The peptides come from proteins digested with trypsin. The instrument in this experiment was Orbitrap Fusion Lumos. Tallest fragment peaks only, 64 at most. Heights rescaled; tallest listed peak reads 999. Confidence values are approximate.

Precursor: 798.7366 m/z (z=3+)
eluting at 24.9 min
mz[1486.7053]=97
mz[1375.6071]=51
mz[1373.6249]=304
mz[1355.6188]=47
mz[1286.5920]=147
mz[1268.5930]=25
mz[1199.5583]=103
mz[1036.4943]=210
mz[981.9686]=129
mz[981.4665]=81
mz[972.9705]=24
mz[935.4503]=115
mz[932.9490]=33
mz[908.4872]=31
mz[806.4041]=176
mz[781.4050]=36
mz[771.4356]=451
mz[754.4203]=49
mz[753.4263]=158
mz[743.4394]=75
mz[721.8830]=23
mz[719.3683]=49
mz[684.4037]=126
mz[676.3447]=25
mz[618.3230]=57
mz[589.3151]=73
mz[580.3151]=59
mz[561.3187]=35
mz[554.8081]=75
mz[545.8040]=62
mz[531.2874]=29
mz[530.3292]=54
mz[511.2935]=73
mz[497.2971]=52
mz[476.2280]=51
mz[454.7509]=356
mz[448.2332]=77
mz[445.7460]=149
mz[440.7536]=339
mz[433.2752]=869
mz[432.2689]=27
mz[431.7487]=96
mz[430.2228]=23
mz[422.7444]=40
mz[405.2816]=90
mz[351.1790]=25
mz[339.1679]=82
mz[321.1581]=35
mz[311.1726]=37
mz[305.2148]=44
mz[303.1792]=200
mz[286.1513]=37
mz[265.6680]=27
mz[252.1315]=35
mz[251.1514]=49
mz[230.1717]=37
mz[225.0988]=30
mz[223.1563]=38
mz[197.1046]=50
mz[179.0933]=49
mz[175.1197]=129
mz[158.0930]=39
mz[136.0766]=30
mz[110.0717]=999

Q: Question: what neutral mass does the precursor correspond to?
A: Evaluating 3 × (m/z − 1.00728) gives 2393.188 Da.

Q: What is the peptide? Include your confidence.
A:
1. (+304.21)-QPPGSHLSSYTESTSVEQR - confident, 99%

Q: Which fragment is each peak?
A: y1 (175.1197) | y2 (303.1792) | y4 (531.2874) | y5 (618.3230) | y6 (719.3683) | y7 (806.4041) | y8 (935.4503) | y9 (1036.4943) | y10 (1199.5583) | y11 (1286.5920) | y12 (1373.6249) | y13 (1486.7053) | y17^2 (932.9490) | y18^2 (981.4665) | b1 (433.2752) | b2 (530.3292) | b4 (684.4037) | b5 (771.4356) | b6 (908.4872) | b6^2 (454.7509) | b7^2 (511.2935) | b8^2 (554.8081) | y1-NH3 (158.0930) | y2-NH3 (286.1513) | y12-H2O (1355.6188) | b5-H2O (753.4263) | b6-H2O^2 (445.7460) | b8-H2O^2 (545.8040) | b9-H2O^2 (589.3151) | a1 (405.2816) | a5 (743.4394) | int(SH-CO) (197.1046) | int(HL-CO) (223.1563) | int(SH) (225.0988) | int(HL) (251.1514) | int(PPGS) (339.1679) | int(PPGSH) (476.2280) | imm H (110.0717) | imm Y (136.0766) | cleaved tag (305.2148) | y18^2 iso1 (981.9686)

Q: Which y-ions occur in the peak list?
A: y1, y2, y4, y5, y6, y7, y8, y9, y10, y11, y12, y13, y17 and y18.

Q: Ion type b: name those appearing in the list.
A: b1, b2, b4, b5, b6, b7 and b8.